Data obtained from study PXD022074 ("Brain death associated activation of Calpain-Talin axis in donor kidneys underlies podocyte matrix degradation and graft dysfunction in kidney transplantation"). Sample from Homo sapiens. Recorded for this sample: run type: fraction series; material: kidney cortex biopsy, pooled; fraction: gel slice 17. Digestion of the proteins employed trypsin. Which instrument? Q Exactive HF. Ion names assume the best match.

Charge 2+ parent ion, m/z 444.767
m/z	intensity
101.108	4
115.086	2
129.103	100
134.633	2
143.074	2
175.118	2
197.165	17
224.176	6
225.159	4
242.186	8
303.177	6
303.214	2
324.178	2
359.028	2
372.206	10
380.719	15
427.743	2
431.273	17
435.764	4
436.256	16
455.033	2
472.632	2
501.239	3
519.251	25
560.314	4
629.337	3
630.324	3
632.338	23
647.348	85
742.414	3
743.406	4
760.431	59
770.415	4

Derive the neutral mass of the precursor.
Using (m/z − 1.00728) × 2, the mass is 887.519 Da.

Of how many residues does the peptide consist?
7 residues long.

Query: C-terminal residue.
Lysine, written K.

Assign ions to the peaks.
* 101.108 = a_1
* 129.103 = y_1-H2O
* 224.176 = b_2-H2O
* 225.159 = b_2-NH3
* 242.186 = b_2
* 303.214 = y_2
* 324.178 = y_5²⁺
* 372.206 = y_6-NH3²⁺
* 380.719 = y_6²⁺
* 431.273 = y_3
* 435.764 = prec-H2O²⁺
* 436.256 = prec-NH3²⁺
* 501.239 = internal-SEQR
* 560.314 = y_4
* 629.337 = y_5-H2O
* 630.324 = y_5-NH3
* 647.348 = y_5
* 742.414 = b_6
* 743.406 = y_6-NH3
* 760.431 = y_6

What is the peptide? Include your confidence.
KLSEQRK
Match confidence: firm, 99%
Also possible: n/a